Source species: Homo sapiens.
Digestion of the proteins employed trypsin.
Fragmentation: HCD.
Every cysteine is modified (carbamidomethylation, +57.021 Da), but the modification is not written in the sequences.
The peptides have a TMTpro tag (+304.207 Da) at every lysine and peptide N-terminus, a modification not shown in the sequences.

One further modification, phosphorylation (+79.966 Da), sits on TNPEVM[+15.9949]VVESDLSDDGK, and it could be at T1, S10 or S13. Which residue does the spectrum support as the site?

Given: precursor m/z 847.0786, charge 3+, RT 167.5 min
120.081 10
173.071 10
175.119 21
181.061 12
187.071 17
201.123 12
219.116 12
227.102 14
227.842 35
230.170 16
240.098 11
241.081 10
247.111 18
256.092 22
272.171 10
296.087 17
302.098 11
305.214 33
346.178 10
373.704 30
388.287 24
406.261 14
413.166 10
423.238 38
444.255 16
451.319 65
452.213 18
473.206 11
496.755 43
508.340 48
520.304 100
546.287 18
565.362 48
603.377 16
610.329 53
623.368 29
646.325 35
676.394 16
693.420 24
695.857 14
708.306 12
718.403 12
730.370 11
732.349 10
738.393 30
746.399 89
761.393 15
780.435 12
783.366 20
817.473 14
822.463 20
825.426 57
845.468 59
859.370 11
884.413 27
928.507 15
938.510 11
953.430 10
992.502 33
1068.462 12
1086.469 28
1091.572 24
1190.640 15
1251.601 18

What is seen for y5 at 825.426 and y6 at 938.510 fits S10 and does not fit S13. Putting the modification on S10 matches b2 at 520.304, b4 at 746.399 and b5 at 845.468; putting it on T1 does not. It sits on S10: TNPEVM[+15.9949]VVES[+79.9663]DLSDDGK.

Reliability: near certain, 99%
Annotation:
305.214  cleaved tag
346.178  VM[+15.9949]V internal
406.261  b1
451.319  y1
473.206  PEVM[+15.9949] internal
508.340  y2
520.304  b2
623.368  y3
718.403  a4
738.393  y4
746.399  b4
817.473  a5
825.426  y5
845.468  b5
928.507  b6-CH4SO
938.510  y6
992.502  b6
1091.572  b7
1190.640  b8
1251.601  y9-H3PO4